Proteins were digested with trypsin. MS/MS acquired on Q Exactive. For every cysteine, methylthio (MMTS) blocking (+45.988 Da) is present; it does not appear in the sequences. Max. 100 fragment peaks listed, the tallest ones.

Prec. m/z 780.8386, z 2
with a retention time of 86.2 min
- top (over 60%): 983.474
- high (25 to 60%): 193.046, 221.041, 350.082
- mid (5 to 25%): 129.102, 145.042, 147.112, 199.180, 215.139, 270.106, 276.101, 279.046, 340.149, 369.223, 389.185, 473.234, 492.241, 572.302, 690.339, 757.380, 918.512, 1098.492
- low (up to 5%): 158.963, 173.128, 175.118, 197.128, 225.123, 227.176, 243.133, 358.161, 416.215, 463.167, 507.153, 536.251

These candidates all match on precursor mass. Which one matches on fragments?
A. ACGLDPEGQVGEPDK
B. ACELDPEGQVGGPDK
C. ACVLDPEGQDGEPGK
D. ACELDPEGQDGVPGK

Pick B, ACELDPEGQVGGPDK.

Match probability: 99%
Peak annotations:
  983.474 y10
  221.041 b2
  350.082 b3
  193.046 a2
  1098.492 y11
  473.234 y5
  757.380 y8
  572.302 y6
  129.102 y1-H2O
  492.241 y10^2
  270.106 int. GPD
  340.149 int. ELD-H2O
  147.112 y1
  215.139 int. EL-CO
  279.046 int. CE
  358.161 int. ELD
  225.123 int. EL-H2O
  507.153 int. CELD
  243.133 int. EL
  416.215 y4
  463.167 b4